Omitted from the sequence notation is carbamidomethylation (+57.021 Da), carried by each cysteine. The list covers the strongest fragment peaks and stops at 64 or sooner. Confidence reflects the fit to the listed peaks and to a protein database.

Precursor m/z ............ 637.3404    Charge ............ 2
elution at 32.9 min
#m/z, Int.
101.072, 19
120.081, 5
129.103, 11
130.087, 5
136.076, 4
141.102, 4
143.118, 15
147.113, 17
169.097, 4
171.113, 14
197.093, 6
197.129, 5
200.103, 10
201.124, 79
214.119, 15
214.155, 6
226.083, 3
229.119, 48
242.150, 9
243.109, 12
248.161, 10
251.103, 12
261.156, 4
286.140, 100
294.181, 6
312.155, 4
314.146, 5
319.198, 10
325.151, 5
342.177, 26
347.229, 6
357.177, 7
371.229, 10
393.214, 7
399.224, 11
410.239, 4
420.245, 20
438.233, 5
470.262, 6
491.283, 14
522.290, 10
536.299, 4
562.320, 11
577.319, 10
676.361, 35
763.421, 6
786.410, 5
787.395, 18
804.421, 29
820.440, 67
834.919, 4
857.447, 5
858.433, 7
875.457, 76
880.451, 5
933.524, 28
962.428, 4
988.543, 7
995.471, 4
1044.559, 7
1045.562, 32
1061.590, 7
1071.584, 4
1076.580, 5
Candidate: DLGLAQNAATATK, 0.99
Elemental formula: C53H92N16O20 | Calculated mass: 1272.6674 Da | Error: -0.9 ppm | Matched intensity: 69%
Peak identities:
  101.072 Q immonium
  129.103 y1-18
  130.087 y1-17
  143.118 int LG-28
  147.113 y1
  171.113 int LG
  200.103 int AQ
  201.124 a2
  229.119 b2
  242.150 int GLA
  243.109 int QN
  248.161 y2
  286.140 b3
  314.146 int AQN
  319.198 y3
  371.229 a4
  399.224 b4
  420.245 y4
  438.233 y9^2
  470.262 b5
  491.283 y5
  562.320 y6
  676.361 y7
  786.410 y8-18
  787.395 y8-17
  804.421 y8
  857.447 y9-18
  858.433 y9-17
  875.457 y9
  988.543 y10
  1045.562 y11

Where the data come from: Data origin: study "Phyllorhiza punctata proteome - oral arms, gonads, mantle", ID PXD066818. Experimental condition: organism: Phyllorhiza punctata; material: mantle; setting: aquarium-maintained adults. The protease used was trypsin. MS instrument: Q Exactive HF.